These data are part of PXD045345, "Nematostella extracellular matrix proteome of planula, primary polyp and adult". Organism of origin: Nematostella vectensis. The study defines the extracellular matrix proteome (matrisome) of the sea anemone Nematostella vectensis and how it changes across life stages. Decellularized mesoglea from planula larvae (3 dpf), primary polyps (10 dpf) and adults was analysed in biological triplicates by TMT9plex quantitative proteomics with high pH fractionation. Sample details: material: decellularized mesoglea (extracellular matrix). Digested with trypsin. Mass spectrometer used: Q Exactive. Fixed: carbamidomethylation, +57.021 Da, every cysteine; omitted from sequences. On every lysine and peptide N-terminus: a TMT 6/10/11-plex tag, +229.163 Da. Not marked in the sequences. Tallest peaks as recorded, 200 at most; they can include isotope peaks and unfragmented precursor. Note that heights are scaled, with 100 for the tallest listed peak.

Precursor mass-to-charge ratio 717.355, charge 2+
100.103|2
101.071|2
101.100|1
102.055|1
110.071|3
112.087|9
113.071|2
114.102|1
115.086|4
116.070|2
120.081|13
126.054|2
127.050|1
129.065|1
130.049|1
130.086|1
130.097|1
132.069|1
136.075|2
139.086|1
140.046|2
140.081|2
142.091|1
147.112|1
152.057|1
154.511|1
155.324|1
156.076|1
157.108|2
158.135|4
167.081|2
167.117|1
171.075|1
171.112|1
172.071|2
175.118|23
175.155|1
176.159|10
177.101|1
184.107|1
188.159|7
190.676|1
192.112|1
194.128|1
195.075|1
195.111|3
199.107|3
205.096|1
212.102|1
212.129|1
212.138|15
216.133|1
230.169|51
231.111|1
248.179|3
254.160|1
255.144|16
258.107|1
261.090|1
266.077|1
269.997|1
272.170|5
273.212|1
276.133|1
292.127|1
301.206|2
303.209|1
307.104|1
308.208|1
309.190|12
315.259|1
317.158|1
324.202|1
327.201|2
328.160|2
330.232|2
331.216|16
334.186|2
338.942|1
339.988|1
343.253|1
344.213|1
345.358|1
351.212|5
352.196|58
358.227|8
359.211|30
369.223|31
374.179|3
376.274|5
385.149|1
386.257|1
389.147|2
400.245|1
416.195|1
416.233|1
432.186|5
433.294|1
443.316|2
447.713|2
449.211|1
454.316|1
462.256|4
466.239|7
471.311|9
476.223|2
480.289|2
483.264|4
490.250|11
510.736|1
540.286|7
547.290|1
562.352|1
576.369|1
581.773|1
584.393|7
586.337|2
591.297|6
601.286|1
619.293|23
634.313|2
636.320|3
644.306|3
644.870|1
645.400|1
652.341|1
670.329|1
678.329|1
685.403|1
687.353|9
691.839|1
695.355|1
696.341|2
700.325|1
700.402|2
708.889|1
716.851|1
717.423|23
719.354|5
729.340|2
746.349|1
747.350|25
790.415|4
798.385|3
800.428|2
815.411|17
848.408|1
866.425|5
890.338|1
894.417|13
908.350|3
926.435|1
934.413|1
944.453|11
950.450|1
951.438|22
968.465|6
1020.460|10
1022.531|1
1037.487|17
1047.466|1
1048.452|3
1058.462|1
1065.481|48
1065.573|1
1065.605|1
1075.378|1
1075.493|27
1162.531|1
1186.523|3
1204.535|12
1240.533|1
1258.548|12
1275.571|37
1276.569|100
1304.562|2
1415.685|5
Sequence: EMEQFGNPPR
Chance of being right: 99%
Modifications: only the fixed ones | Chemical formula: C59[13C]4H97N16[15N]O19S | Source protein: leucine--tRNA ligase (NEMVEDRAFT_v1g107088, A7S765) | Protein's organism: Nematostella vectensis | Order not fixed by the main ion series: none
Assigned peaks: {"101.07": "Imm-Q", "102.06": "Imm-E", "112.09": "Imm-R-NH3", "120.08": "Imm-F", "157.11": "y1-H2O", "167.12": "internal-PP-CO", "172.07": "internal-GN", "175.12": "y1", "177.10": "internal-FG-CO", "184.11": "internal-NP-CO", "195.11": "internal-PP", "205.10": "internal-FG", "212.10": "internal-NP", "230.17": "cleaved tag", "254.16": "y2-H2O", "255.14": "y2-NH3", "258.11": "internal-EQ", "261.09": "internal-ME", "272.17": "y2", "276.13": "internal-QF", "331.22": "a1", "351.21": "y3-H2O", "352.20": "y3-NH3", "359.21": "b1", "369.22": "y3", "389.15": "internal-MEQ", "462.26": "a2", "466.24": "y4-NH3", "483.26": "y4", "490.25": "b2", "540.29": "y5", "591.30": "a3", "601.29": "b3-H2O", "619.29": "b3", "670.33": "y6-NH3", "687.35": "y6", "719.35": "a4", "729.34": "b4-H2O", "747.35": "b4", "798.39": "y7-NH3", "815.41": "y7", "866.43": "a5", "894.42": "b5", "926.44": "y8-H2O", "934.41": "b6-NH3", "944.45": "y8", "951.44": "b6", "1037.49": "a7", "1047.47": "b7-H2O", "1048.45": "b7-NH3", "1058.46": "y9-NH3", "1065.48": "b7", "1075.49": "y9", "1162.53": "b8"}